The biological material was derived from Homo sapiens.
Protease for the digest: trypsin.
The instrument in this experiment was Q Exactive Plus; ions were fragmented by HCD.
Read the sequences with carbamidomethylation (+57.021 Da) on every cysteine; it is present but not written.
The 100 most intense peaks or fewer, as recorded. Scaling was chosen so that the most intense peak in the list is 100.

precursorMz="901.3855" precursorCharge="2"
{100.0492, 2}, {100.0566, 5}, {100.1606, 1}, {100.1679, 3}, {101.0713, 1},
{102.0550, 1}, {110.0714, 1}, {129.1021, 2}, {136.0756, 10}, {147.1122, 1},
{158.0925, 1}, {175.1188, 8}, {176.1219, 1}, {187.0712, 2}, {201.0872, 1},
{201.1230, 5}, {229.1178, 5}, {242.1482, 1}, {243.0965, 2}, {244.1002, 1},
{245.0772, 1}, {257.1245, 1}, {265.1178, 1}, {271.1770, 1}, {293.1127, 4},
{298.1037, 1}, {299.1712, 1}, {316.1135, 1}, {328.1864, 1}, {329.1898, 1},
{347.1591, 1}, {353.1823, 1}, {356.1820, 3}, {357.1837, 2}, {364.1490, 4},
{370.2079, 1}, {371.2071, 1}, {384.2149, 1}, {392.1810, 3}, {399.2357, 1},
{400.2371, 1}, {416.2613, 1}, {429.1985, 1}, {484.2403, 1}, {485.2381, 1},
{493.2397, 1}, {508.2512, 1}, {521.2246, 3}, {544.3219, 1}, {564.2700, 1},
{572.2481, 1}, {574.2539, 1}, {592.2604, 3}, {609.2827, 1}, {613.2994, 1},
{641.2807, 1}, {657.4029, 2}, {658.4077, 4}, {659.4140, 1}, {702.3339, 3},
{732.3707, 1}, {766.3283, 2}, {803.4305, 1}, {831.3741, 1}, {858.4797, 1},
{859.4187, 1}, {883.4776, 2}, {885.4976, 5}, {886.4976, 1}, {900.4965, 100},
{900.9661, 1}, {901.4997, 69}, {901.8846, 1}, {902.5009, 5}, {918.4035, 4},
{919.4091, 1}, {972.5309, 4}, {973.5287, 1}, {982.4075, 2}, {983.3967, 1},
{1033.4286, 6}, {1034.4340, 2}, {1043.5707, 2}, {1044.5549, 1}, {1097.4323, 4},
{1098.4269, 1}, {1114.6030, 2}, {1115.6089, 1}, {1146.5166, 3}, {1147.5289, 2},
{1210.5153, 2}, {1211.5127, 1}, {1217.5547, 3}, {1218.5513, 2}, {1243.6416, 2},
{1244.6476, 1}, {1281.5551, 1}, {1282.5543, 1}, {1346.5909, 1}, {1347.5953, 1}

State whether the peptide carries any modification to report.
Yes, this peptide carries oxidation on M14.

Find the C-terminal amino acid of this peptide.
R, arginine.

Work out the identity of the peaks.
175.12: y1 | 572.25: y4 | 766.33: y6 | 982.41: y8 | 1097.43: y9 | 1210.52: y10 | 1281.56: y11 | 641.28: y11^2+ | 229.12: b2 | 392.18: b3 | 521.22: b4 | 592.26: b5 | 158.09: y1-NH3 | 508.25: y4-CH4SO | 702.33: y6-CH4SO | 831.37: y7-CH4SO | 918.40: y8-CH4SO | 1033.43: y9-CH4SO | 1146.52: y10-CH4SO | 1217.55: y11-CH4SO | 609.28: y11-CH4SO^2+ | 1346.59: y12-CH4SO | 574.25: b5-H2O | 201.12: a2 | 364.15: int(YEA) | 429.20: int(EAID) | 102.06: E immonium | 110.07: H immonium | 136.08: Y immonium | 176.12: y1 13C | 919.41: y8-CH4SO 13C | 1034.43: y9-CH4SO 13C | 1098.43: y9 13C | 1147.53: y10-CH4SO 13C | 1211.51: y10 13C | 1218.55: y11-CH4SO 13C | 1282.55: y11 13C | 1347.60: y12-CH4SO 13C

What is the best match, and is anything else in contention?
DLYEAIDSEGHSYM(+15.99)R, probability 99%

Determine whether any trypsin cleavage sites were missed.
None were missed.

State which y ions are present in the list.
y1, y4, y6, y8, y9, y10 and y11.

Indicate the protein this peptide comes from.
Small integral membrane protein 8 (SMIM8, Q96KF7), residues 76 to 90.